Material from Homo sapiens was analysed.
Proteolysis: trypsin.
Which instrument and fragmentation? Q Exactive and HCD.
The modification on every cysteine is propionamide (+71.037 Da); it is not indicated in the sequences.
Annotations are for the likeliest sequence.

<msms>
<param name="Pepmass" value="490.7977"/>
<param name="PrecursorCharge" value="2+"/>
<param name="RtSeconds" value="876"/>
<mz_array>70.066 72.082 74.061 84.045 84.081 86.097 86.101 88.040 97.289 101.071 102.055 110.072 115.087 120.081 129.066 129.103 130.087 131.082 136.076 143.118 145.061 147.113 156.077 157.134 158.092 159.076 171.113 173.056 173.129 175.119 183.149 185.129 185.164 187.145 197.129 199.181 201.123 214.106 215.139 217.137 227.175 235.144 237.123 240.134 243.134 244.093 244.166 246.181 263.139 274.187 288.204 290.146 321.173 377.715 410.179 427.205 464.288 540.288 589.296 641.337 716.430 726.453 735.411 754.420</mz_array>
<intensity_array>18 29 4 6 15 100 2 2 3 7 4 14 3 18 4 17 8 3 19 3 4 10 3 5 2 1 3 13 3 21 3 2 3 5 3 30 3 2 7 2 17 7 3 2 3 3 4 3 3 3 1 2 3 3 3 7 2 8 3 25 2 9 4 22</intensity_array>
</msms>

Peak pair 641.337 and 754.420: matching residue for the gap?
gap=113.083; residue=leucine or isoleucine (L/I); residue mass=113.084

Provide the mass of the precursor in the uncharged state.
Using (m/z − 1.00728) × 2, the mass is 979.581 Da.

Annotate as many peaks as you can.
[(175.119, "y1 +R"), (290.146, "y2 +D"), (427.205, "y3 +H"), (540.288, "y4 +I"), (641.337, "y5 +T"), (321.173, "y5++"), (754.420, "y6 +I"), (377.715, "y6++"), (227.175, "b2 +LL"), (158.092, "y1-NH3"), (410.179, "y3-NH3"), (199.181, "a2"), (187.145, "internal IT-CO"), (197.129, "internal IT-H2O"), (215.139, "internal IT"), (74.061, "Imm-T"), (86.097, "Imm-L/I"), (88.040, "Imm-D"), (110.072, "Imm-H")]

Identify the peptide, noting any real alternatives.
LLITIHDR
Conf.: confident
Could also be: none

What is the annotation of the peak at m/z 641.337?
m/z 641.337 is due to y5, that is, the last 5 residues (TIHDR), charge 1+.

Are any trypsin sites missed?
Missed cleavages: none.